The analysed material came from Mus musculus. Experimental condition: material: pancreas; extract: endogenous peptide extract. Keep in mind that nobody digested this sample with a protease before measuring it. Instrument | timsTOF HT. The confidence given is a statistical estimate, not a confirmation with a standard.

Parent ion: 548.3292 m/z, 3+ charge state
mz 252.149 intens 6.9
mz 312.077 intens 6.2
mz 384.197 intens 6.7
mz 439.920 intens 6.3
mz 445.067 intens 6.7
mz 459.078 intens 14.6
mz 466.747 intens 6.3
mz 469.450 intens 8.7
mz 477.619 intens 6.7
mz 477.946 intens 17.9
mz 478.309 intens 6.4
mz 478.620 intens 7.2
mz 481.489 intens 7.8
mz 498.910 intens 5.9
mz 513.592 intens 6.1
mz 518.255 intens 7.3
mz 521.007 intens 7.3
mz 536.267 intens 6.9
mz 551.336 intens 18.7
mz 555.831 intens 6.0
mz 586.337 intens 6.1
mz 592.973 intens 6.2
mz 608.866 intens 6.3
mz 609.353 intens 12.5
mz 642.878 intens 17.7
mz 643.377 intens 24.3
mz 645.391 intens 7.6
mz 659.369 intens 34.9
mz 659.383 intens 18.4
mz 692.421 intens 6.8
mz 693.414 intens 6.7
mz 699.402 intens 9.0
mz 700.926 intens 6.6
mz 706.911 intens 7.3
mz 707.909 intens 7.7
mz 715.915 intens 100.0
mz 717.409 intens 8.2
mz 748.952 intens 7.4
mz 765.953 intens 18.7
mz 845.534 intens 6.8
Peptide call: LVITDKEKAEKLKQ - 90%
Modified residues: none
Formula: C73H131N19O23
Theoretical neutral mass: 1641.9665 Da
Mass error: -0.5 ppm
Source protein: Large ribosomal subunit protein eL38 (Rpl38, Q9JJI8)
Protein positions: 45-58
Organism: Mus musculus
Stretches of unproven order: L1-V2, T4-D5, K6-A9, E10-K13
Annotated peaks: 551.336 y(9)++, 645.391 y(5), 659.369 y(11)++, 699.402 y(6)-NH3, 706.911 y(12)-H2O++, 715.915 y(12)++, 748.952 b(13)++